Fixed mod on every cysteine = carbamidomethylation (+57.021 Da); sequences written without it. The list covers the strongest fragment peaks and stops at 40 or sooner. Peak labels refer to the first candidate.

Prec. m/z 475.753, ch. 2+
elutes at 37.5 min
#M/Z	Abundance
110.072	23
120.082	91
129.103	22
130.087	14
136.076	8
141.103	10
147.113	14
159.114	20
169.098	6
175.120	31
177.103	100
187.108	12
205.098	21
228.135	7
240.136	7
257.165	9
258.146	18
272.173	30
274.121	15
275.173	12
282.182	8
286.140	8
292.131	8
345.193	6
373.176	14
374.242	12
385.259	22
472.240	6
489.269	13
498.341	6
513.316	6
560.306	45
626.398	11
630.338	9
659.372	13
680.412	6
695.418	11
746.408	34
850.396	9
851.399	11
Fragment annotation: y1+ +K at 147.113, y2+ +Q at 275.173, y3+ +V at 374.242, y4+ +D at 489.269, y5+ +A at 560.306, y6+ +V at 659.372, y7+ +S at 746.408, b2+ +GF at 205.098, b3+ +S at 292.131, y1-H2O+ at 129.103, y1-NH3+ at 130.087, y2-NH3+ at 258.146, y4-NH3+ at 472.240, b3-H2O+ at 274.121, a2+ at 177.103, int. SV-CO at 159.114, int. SV-H2O at 169.098, int. SV at 187.108, int. VQ at 228.135, int. VAD at 286.140, int. SVAD at 373.176, imm. F at 120.082
Ranked matches: {"GFSVADVQK": "99%"}
Modified residues: none
Molecular formula: C42H67N11O14
Intensity explained: 70%
Bond coverage: 7 of 8
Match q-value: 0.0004
Residues the ladder does not order: G1-F2

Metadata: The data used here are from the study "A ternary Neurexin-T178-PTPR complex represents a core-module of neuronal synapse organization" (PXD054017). Organisms in this study: Mus musculus and Rattus norvegicus. Digestion of the proteins employed trypsin. Precursors were fragmented using HCD.